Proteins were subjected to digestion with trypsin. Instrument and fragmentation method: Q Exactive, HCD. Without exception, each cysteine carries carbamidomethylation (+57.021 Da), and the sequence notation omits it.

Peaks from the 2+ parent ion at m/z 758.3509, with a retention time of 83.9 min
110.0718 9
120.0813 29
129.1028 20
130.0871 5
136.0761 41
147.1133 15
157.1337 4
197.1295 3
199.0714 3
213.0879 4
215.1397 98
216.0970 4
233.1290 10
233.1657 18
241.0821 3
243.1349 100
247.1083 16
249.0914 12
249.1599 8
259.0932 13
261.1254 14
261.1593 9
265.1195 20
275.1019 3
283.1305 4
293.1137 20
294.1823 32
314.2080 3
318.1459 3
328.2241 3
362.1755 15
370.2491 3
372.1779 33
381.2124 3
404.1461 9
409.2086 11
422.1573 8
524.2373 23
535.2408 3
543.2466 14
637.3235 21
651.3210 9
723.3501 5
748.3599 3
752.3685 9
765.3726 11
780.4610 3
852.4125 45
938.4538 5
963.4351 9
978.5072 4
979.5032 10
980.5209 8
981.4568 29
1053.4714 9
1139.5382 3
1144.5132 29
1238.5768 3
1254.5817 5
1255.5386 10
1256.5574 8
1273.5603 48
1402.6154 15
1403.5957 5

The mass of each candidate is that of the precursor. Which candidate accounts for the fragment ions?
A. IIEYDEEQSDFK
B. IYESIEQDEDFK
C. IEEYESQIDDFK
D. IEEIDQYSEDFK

IEEYESQIDDFK, choice C. Matched b and y fragment ions: 4 for A, 4 for B, 13 for C and 8 for D.

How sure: 0.99
Fragment annotation: y1 (147.11), y2 (294.18), y3 (409.21), y4 (524.24), y5 (637.32), y7 (852.41), y8 (981.46), y9 (1144.51), y10 (1273.56), y11 (1402.62), b2 (243.13), b3 (372.18), b4 (535.24), y1-H2O (129.10), y1-NH3 (130.09), y6-NH3 (748.36), a2 (215.14), SQ internal (216.10), EE-H2O internal (241.08), EE internal (259.09), EY-CO internal (265.12), EY-H2O internal (275.10), EY internal (293.11), EEY-H2O internal (404.15), EEY internal (422.16), imm F (120.08), imm Y (136.08)
Another precursor seems to contribute: SDNFDWTYQQGR [z=2] - y5 (651.32), y6 (752.37), y7 (938.45), y8 (1053.47)